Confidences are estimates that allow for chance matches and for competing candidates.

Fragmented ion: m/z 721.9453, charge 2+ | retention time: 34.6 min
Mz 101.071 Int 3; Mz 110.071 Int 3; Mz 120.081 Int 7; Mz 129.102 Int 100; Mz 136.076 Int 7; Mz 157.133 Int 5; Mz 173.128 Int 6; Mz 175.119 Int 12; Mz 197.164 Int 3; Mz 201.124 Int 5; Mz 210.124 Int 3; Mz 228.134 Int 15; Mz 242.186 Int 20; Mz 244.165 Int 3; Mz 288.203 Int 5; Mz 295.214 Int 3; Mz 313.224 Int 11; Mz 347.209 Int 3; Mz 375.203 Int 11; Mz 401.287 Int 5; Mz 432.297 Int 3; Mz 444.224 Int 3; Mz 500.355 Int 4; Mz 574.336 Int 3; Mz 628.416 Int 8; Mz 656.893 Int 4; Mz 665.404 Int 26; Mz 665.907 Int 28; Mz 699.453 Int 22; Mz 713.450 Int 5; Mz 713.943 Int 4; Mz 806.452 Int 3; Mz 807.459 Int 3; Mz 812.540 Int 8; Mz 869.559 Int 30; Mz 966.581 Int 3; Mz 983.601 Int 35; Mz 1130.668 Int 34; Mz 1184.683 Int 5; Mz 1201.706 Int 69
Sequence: IKAFNGLAQVILR, probability 0.99
Elemental formula: C67H115N19O16
Mass error: -0.6 ppm
Cleavages seen: 12 of 12
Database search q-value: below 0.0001
From protein: Glycoside hydrolase family 2 sugar binding (Amuc_0290, B2UMS6)
Position in protein: 946-958
Species: Akkermansia muciniphila
Stretches of unproven order: none
Explained peaks: [(1201.706, "y11+"), (983.601, "y9+"), (1130.668, "y10+"), (869.559, "y8+"), (665.907, "y12++ isotope"), (665.404, "y12++"), (699.453, "y6+"), (242.186, "b2+"), (228.134, "int QV"), (175.119, "y1+"), (313.224, "b3+"), (812.540, "y7+"), (628.416, "y5+"), (120.081, "imm(F)"), (401.287, "y3+"), (1184.683, "y11-NH3+"), (288.203, "y2+"), (500.355, "y4+"), (656.893, "y12-NH3++"), (295.214, "b3-H2O+"), (966.581, "y9-NH3+"), (347.209, "int KAF"), (574.336, "b5+"), (101.071, "imm(Q)")]

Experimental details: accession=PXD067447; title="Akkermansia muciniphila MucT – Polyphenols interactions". The sample was obtained from Akkermansia muciniphila ATCC BAA-835. Conditions of this sample: strain: MucT (ATCC BAA-835); material: cells; medium: basal medium; treatment: vehicle control; time: 21 h. Proteolysis was carried out with trypsin. Which instrument and fragmentation? Orbitrap Exploris 480 and HCD.